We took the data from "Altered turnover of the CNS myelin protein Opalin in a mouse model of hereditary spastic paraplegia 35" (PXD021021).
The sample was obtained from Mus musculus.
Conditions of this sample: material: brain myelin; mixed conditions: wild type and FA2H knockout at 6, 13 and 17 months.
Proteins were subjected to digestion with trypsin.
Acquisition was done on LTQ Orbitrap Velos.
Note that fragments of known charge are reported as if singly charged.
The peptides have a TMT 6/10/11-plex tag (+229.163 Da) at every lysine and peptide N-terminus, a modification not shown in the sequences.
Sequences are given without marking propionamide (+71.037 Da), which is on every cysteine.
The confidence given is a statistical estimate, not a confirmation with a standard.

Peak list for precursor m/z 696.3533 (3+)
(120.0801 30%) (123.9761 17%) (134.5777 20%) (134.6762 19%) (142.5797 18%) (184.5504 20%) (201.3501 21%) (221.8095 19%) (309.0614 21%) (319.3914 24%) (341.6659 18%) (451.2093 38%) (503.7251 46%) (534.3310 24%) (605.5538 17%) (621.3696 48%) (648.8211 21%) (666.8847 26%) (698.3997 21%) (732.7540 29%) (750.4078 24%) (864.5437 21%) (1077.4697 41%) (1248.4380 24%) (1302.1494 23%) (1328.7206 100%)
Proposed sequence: QWCNCAFLESSAK
Match confidence: 90%
Calculated mass: 2086.0382 Da; Error: -0.0 ppm; Backbone bonds with an ion: 3 of 12; Neutral mass: 2086.038 Da
Peak labels: 621.3696 (y4); 1077.4697 (b6); 120.0801 (immonium F); 750.4078 (y5)